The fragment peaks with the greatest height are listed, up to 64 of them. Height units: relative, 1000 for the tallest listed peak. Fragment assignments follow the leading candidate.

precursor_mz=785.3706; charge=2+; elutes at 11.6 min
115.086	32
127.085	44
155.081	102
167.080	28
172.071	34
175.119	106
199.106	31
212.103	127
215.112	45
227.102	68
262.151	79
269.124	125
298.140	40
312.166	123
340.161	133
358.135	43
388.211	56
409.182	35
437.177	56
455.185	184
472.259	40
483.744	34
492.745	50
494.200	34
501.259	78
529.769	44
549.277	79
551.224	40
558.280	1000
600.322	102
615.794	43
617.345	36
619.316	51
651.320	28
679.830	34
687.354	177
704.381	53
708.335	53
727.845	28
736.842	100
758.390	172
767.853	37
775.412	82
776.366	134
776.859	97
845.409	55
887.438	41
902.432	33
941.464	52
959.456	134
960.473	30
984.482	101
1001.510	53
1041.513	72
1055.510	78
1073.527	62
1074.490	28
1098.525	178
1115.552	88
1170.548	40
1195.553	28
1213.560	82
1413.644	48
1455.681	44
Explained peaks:
  175.119 y_1 +R
  262.151 y_2 +S
  617.345 y_6
  704.381 y_7 +S
  775.412 y_8 +A
  1001.510 y_10 +PE
  501.259 y_10^2
  529.769 y_11^2 +G
  1115.552 y_12 +G
  558.280 y_12^2
  615.794 y_13^2 +D
  708.335 y_16^2 +GGA
  736.842 y_17^2 +G
  155.081 b_2 +PG
  212.103 b_3 +G
  269.124 b_4 +G
  340.161 b_5 +A
  455.185 b_6 +D
  472.259 y_4-17
  600.322 y_6-17
  687.354 y_7-17
  758.390 y_8-17
  887.438 y_9-17
  984.482 y_10-17
  492.745 y_10-17^2
  1041.513 y_11-17
  1098.525 y_12-17
  549.277 y_12-18^2
  1213.560 y_13-17
  727.845 y_17-18^2
  437.177 b_6-18
  494.200 b_7-18
  551.224 b_8-18
  127.085 a_2
  312.166 a_5
  776.366 p-18^2
  776.859 p-17^2
  172.071 int GGG
  199.106 int PE-28
  227.102 int PE
  298.140 int PEA
Top candidate: PGGGADGGPEASGAARSR
Conf.: 99%
Alternative assignments: none close
Chemical formula: C61H100N24O25 | Calculated monoisotopic mass: 1568.7291 Da | Error: -1.6 ppm | Intensity explained: 80% | Precursor neutral mass: 1568.727 Da | Order not shown by the fragments: P9-E10, G13-R16

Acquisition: Fragmentation was carried out by HCD. The peptides are synthetic standards.